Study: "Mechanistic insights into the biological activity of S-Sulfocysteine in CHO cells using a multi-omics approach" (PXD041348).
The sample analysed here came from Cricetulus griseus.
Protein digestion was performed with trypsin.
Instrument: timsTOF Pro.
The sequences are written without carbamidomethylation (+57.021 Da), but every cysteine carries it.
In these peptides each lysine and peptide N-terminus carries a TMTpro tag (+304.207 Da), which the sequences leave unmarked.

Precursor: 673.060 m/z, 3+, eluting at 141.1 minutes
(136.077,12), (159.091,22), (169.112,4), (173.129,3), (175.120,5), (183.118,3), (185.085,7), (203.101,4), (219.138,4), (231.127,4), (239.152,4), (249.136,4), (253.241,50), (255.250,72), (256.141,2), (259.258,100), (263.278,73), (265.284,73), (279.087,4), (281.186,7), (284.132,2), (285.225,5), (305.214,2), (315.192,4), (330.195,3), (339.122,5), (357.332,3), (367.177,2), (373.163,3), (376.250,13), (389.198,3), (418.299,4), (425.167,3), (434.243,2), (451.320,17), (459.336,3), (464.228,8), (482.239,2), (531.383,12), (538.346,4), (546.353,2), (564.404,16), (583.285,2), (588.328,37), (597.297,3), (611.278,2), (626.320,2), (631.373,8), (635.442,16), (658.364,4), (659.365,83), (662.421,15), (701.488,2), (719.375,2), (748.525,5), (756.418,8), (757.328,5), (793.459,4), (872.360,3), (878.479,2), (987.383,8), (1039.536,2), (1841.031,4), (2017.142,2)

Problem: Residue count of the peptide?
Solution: Residues: 13.

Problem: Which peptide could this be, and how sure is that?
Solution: APDAPPWTELAIK 99%

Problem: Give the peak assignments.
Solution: b4 659.365 | b3 588.328 | imm W 159.091 | y1 451.320 | y3 635.442 | y2 564.404 | b1 376.250 | y8²⁺ 631.373 | b5 756.418 | y4 748.525 | b7 1039.536 | tag ion 305.214 | prec 2017.142 | internal PPWTE 611.278 | internal PPWT 482.239

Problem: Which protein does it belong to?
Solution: Serine/threonine-protein kinase DCLK2 (I79_011199, G3HKH3), residues 152 to 164; the same sequence is also encoded elsewhere (other genes: 3).